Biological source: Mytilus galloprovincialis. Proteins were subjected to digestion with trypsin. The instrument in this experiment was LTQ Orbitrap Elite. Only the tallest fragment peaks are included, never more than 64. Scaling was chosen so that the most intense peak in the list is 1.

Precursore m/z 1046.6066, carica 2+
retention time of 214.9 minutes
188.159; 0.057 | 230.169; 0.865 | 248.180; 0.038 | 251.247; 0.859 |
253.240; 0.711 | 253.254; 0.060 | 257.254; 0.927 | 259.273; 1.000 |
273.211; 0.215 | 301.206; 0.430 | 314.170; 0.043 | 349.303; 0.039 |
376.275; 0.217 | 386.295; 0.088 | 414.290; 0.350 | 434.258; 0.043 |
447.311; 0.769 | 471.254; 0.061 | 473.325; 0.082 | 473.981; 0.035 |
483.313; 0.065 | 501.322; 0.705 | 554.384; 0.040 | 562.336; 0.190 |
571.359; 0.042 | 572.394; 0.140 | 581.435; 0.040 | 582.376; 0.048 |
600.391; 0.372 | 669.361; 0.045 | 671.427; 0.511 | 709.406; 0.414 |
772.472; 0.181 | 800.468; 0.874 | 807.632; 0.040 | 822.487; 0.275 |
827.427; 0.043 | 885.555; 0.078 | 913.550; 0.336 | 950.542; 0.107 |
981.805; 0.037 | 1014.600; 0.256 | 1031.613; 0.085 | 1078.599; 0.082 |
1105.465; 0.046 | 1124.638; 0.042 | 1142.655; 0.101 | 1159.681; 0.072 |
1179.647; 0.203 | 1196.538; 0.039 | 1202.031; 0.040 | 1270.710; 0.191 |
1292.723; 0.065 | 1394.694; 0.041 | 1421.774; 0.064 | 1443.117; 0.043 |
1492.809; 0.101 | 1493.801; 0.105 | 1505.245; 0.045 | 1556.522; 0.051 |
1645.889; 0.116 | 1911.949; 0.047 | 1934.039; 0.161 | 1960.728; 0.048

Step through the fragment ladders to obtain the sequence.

The neutral mass calculated from the precursor m/z 1046.6066 and charge 2+ is 2091.199 Da.

y-ion ladder, read starting at the C-terminus, from H2O plus a proton (19.018):
y1 376.275: +357.257 = K(+229.16)
y2 447.311: +71.036 = A
y3 562.336: +115.025 = D
y4 709.406: +147.070 = F
y5 822.487: +113.081 = L/I
y6 950.542: +128.055 = Q
y7 1078.599: +128.057 = Q
y8 1179.647: +101.048 = T
y9 1292.723: +113.076 = L/I
y10 1421.774: +129.051 = E
y11 1492.809: +71.035 = A
The whole peptide (MH+) lies 599.40 above the last y ion, matching an unassigned stretch

b series, N-terminal residue first, counted from a proton (1.007):
b1 301.206: +300.199 = A with the terminal +229.16
b2 414.290: +113.084 = L/I
b3 501.322: +87.032 = S
b4 600.391: +99.069 = V
b5 671.427: +71.036 = A
b6 800.468: +129.041 = E
b7 913.550: +113.082 = L/I
b8 1014.600: +101.050 = T
b9 1142.655: +128.055 = Q
b10 1270.710: +128.055 = Q
b 1645.889: +375.179 = an unassigned stretch
Delta (MH+ - H2O - last b): 428.31 = a gap that fits A + K(+229.16) (order open)

The peptide that matches is [+229.1629]-ALSVAELTQQIFDAK[+229.1629], with a calculated mass of 2091.198 Da. The ladders do not distinguish L from I.

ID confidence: 99%
Fragment ions:
800.47 b6
230.17 whole tag
447.31 y2
501.32 b3
671.43 b5
301.21 b1
709.41 y4
600.39 b4
414.29 b2
913.55 b7
822.49 y5
1014.60 b8
376.28 y1
273.21 a1
1179.65 y8
1270.71 b10
562.34 y3
772.47 a6
572.39 a4
1645.89 b13
950.54 y6
1493.80 y11 M+1
1492.81 y11
1142.66 b9
386.30 a2
1078.60 y7
473.33 a3
885.56 a7
1292.72 y9
483.31 b3-H2O
1421.77 y10
471.25 internal LTQQ
582.38 b4-H2O
314.17 internal AEL
1124.64 b9-H2O